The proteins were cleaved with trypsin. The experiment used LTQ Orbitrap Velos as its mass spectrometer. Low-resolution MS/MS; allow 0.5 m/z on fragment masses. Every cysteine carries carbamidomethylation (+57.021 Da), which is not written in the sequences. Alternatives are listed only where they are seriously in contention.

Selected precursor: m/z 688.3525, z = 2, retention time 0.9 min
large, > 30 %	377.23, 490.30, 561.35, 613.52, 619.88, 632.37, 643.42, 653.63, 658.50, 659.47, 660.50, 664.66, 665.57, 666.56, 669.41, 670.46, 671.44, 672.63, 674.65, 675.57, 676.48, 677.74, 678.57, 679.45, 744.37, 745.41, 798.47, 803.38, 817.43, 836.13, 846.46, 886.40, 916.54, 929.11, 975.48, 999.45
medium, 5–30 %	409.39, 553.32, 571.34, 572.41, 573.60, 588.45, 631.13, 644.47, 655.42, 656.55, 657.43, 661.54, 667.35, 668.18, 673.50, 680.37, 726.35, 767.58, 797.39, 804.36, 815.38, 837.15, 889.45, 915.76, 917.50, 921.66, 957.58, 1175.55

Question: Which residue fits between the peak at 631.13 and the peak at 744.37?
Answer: The residue mass of leucine or isoleucine (L/I) is 113.08, which matches the gap of 113.24.

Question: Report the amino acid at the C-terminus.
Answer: The residue is lysine (K).

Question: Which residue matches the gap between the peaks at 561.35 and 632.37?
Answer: The spacing comes out at 71.02. That corresponds to alanine (A), residue mass 71.04.

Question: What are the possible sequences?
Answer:
1) AEAEETLAALTEK - 0.90

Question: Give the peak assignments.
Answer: 377.23 y3 +TEK | 490.30 y4 +L | 561.35 y5 +A | 632.37 y6 +A | 745.41 y7 +L | 846.46 y8 +T | 975.48 y9 +E | 1175.55 y11 +AE | 588.45 y11^2 | 631.13 b6 | 744.37 b7 +L | 815.38 b8 +A | 886.40 b9 +A | 999.45 b10 +L | 726.35 b7-H2O | 797.39 b8-H2O